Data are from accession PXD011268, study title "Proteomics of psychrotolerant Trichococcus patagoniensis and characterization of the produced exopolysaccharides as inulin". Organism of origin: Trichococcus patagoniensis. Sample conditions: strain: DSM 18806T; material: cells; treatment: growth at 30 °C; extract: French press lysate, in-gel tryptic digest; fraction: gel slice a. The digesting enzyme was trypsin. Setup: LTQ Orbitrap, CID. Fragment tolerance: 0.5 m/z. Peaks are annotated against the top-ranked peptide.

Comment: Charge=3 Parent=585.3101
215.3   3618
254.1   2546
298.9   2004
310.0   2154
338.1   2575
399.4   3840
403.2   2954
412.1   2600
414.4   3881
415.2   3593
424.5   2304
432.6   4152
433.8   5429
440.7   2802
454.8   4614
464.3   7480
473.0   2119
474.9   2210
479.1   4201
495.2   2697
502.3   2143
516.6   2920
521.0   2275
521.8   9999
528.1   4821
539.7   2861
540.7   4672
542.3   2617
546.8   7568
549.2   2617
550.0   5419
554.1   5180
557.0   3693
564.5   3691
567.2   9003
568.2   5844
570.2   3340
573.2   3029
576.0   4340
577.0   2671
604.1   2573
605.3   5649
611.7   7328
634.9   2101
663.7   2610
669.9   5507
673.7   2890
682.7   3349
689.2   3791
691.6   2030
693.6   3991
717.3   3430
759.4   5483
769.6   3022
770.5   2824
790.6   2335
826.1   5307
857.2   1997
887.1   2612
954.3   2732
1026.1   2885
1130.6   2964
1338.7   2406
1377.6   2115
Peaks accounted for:
m/z 759.4: y6
m/z 576.0: y9(2+)
m/z 717.3: b7
m/z 440.7: b8(2+)
m/z 605.3: b11(2+)
m/z 1338.7: b12
m/z 669.9: b12(2+)
m/z 790.6: b14(2+)
m/z 604.1: b6 or y10(2+)
Top hit: KSYAPGLYDLTELQR
P(correct): 98%
Chemical formula: C79H124N20O25 | Monoisotopic mass: 1752.9046 Da | Precursor error: +2.2 ppm | Share of listed intensity explained: 14% | Bond coverage: 7 of 14 | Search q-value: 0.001 | From protein: DNA topoisomerase 3 (topB, A0A2T5ICN5) | Protein positions: 268-282 | Observed mass: 1752.908 Da | Residues whose order the peaks leave open: K1-G6, L10-T11, L13-Q14